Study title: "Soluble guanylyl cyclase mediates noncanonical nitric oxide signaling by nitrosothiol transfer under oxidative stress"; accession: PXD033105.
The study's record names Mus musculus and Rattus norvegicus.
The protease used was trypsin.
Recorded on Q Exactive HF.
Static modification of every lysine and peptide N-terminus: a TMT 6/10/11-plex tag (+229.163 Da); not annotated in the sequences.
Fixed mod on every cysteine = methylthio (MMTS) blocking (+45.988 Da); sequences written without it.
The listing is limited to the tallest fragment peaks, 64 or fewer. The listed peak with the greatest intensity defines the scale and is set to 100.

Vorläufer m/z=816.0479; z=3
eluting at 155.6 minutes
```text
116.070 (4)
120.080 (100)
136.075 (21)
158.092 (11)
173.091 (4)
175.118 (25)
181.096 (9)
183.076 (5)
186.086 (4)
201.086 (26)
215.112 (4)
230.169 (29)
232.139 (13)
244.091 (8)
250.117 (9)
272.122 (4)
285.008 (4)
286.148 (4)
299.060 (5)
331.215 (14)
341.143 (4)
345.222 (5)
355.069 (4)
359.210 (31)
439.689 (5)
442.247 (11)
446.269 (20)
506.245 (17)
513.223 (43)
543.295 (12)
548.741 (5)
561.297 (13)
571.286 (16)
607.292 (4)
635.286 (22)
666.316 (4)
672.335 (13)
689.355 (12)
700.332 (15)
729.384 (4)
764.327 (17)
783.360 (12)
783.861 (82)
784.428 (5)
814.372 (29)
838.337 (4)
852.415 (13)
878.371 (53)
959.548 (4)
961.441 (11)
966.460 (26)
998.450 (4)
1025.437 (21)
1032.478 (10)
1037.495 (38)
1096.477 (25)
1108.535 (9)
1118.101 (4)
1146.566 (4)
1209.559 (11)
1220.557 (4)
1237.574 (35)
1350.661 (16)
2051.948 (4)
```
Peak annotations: 175.118 y1; 232.139 y2; 345.222 y3; 446.269 y4; 561.297 y5; 689.355 y6; 852.415 y7; 966.460 y8; 1037.495 y9; 1108.535 y10; 1237.574 y11; 1350.661 y12; 359.210 b1; 506.245 b2; 635.286 b3; 764.327 b4; 878.371 b5; 1025.437 b6; 1096.477 b7; 1209.559 b8; 158.092 y1-NH3; 215.112 y2-NH3; 1220.557 y11-NH3; 442.247 b2-CH4SO; 571.286 b3-CH4SO; 700.332 b4-CH4SO; 814.372 b5-CH4SO; 961.441 b6-CH4SO; 1032.478 b7-CH4SO; 331.215 a1; 607.292 a3; 173.091 int EA-CO; 183.076 int EA-H2O; 186.086 int AN; 201.086 int EA; 244.091 int EN; 272.122 int EAA; 120.080 immonium F; 136.075 immonium Y; 230.169 whole tag
Best candidate: EM[Oxidation]EENFALEAANYQDTIGR
Probability: 99%
Competing matches: none found
Molecular formula: C101[13C]4H161N26[15N]O38S; Theoretical neutral mass: 2445.1321 Da; Error: -4.2 ppm; Explained intensity: 75%